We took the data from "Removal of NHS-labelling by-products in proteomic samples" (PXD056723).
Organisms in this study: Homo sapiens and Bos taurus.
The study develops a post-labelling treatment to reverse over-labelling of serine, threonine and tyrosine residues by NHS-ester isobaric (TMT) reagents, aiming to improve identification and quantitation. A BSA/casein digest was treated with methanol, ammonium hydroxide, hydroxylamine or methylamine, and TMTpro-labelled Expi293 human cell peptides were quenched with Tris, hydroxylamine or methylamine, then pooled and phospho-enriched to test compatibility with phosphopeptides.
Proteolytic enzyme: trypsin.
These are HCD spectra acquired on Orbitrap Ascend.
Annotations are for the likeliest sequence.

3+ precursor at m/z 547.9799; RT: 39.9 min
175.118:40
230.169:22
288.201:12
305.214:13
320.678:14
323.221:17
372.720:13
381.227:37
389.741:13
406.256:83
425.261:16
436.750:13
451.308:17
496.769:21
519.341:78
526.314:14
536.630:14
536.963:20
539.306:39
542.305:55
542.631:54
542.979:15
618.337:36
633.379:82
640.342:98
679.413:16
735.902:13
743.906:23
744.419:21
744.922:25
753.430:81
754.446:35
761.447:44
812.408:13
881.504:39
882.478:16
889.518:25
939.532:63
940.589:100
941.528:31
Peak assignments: {"175.12": "y1", "288.20": "y2", "305.21": "whole tag", "320.68": "y5++", "406.26": "b1", "425.26": "y3", "496.77": "y8-NH3++", "519.34": "b2", "539.31": "y4", "542.31": "precursor-NH3+++", "633.38": "b3", "640.34": "y5", "744.42": "b4-NH3", "753.43": "y6", "761.45": "b4", "881.50": "y7", "889.52": "b5"}
Call: (+304.21)-TLNQQLTNHIR [99%]
Elemental formula: C64[13C]7H121N21[15N]2O21 | Theoretical neutral mass: 1640.9283 Da | Matched intensity: 55% | Cleavages seen: 10 of 10 | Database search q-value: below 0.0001 | Neutral mass: 1640.918 Da | Order taken from the database: none